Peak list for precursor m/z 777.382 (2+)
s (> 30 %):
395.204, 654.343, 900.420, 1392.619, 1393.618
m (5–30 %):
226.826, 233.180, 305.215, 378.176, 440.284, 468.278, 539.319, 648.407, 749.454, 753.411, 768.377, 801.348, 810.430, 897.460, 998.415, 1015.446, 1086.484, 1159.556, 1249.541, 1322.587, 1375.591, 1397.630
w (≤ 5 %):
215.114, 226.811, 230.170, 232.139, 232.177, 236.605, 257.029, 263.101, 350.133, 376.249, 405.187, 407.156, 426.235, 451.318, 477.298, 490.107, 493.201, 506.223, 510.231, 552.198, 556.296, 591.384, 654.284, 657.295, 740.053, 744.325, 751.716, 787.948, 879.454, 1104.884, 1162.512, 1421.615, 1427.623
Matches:
- (tmtpro)-YADVGSFDYGR - secure
Elemental formula: C64[13C]7H101N15[15N]2O22
Explained intensity: 54%
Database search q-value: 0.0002
Ions assigned:
m/z 232.139: y2
m/z 395.204: y3
m/z 510.231: y4
m/z 657.295: y5
m/z 744.325: y6
m/z 801.348: y7
m/z 900.420: y8
m/z 1015.446: y9
m/z 1086.484: y10
m/z 468.278: b1
m/z 539.319: b2
m/z 654.343: b3
m/z 753.411: b4
m/z 810.430: b5
m/z 897.460: b6
m/z 1159.556: b8
m/z 215.114: y2-17
m/z 378.176: y3-17
m/z 493.201: y4-17
m/z 998.415: y9-17
m/z 879.454: b6-18
m/z 440.284: a1
m/z 768.377: prec-18^2
m/z 263.101: internal FD
m/z 350.133: internal SFD
m/z 407.156: internal GSFD
m/z 305.215: cleaved tag

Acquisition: enzyme=trypsin. What were the spectra measured on? Orbitrap Fusion Lumos.